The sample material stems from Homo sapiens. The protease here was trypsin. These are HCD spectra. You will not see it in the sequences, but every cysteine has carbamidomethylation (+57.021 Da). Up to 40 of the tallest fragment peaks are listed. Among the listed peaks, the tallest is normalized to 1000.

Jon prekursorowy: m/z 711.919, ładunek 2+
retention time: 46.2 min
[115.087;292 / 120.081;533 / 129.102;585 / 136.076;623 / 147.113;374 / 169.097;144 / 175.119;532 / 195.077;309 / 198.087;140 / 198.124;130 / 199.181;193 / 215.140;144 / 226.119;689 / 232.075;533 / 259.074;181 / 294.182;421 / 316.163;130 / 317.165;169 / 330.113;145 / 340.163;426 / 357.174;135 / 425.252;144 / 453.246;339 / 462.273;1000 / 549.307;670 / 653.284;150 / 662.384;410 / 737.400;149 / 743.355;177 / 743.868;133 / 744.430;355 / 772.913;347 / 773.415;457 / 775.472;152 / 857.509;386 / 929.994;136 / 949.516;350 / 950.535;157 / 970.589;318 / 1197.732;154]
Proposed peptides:
* PQNLLINELGAIK | 0.99
PTMs: none
Calculated monoisotopic mass: 1421.8242 Da
Backbone bonds with an ion: 6 of 12
Source protein: Cyclin-dependent kinase 3 (CDK3, Q00526)
Measured neutral mass: 1421.823 Da
Order not fixed by the main ion series: P1-Q2, N7-I12
Fragment annotation: 129.102 (y1-H2O) | 147.113 (y1) | 198.124 (a2) | 226.119 (b2) | 340.163 (b3) | 357.174 (int. INE) | 425.252 (a4) | 453.246 (b4) | 549.307 (b5-NH3) | 662.384 (b6-NH3) | 744.430 (y7) | 857.509 (y8) | 970.589 (y9) | 1197.732 (y11)